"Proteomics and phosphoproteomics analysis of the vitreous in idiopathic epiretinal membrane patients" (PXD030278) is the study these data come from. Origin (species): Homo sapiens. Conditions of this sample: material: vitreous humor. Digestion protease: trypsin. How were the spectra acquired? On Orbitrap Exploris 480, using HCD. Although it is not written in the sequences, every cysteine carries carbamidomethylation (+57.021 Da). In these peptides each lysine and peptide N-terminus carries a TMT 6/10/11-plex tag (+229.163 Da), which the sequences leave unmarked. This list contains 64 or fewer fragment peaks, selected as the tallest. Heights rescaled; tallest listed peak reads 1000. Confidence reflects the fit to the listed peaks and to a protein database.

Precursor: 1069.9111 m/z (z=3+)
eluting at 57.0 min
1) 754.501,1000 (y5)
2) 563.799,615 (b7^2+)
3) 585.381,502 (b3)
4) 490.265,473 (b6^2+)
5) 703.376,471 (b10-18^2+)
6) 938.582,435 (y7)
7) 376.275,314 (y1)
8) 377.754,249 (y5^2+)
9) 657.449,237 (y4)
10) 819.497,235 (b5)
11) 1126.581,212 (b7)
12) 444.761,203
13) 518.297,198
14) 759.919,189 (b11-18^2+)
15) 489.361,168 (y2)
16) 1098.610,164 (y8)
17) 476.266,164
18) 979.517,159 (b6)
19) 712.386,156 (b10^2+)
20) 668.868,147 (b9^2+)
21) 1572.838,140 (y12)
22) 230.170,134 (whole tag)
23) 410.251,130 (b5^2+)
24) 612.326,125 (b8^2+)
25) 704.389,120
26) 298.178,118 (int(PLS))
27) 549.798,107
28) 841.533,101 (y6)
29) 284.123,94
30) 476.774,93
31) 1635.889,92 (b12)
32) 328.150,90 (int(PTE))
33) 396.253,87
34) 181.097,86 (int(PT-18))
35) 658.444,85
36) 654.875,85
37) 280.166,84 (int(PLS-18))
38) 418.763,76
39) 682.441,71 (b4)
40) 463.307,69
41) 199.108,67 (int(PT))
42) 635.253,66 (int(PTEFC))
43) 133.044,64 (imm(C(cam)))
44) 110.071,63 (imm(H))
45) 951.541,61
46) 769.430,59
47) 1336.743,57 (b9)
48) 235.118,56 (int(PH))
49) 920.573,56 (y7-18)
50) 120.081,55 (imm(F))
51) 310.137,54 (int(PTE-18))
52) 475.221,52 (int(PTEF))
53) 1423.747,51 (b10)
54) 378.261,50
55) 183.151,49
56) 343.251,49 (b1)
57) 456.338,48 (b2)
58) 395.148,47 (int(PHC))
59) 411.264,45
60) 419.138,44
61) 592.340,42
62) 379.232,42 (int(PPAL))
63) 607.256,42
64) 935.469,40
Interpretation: LLEPHCFPLSLVPTEFCPSPPALK [high]
PTMs: only the fixed ones | Calculated mass: 3206.7278 Da | Explained intensity: 81% | Protein: Complement component C7 (C7, P10643) | Species: Homo sapiens | Neutral mass: 3206.711 Da | Order taken from the database: L11-V12, P13-F16, P21-A22